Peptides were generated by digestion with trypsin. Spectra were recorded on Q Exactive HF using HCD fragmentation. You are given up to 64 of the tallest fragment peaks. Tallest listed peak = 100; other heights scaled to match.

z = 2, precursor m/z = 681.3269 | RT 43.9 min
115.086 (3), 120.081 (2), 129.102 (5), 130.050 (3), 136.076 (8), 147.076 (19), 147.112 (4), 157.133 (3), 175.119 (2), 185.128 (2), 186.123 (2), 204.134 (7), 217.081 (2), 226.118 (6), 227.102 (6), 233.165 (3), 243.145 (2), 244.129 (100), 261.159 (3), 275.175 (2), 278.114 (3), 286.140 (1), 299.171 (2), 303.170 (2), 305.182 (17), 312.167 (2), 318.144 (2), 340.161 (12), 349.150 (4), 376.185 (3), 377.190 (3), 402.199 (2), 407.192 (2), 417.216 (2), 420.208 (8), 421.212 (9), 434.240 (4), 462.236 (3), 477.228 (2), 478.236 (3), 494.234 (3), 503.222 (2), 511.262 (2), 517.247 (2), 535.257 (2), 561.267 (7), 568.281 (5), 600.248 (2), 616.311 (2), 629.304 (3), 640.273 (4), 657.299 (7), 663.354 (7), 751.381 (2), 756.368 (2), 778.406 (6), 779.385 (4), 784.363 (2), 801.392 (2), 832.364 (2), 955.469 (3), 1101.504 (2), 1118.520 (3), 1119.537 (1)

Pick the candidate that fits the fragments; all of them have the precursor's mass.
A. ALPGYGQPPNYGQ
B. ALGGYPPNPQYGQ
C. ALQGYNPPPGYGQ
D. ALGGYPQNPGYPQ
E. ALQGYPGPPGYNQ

Pick D, ALGGYPQNPGYPQ.

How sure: 99%
Identified fragments: 130.050 [y1-NH3], 136.076 [Imm-Y], 147.076 [y1], 157.133 [a2], 185.128 [b2], 226.118 [y2-H2O], 227.102 [y2-NH3], 244.129 [y2], 278.114 [internal GGY], 299.171 [b4], 318.144 [internal GYP], 340.161 [internal PQN], 407.192 [y3], 434.240 [a5], 462.236 [b5], 494.234 [internal PQNPG], 503.222 [internal YPQN], 561.267 [y5], 657.299 [internal PQNPGY], 784.363 [b8-NH3], 801.392 [b8], 955.469 [b10], 1101.504 [b11-NH3], 1118.520 [b11]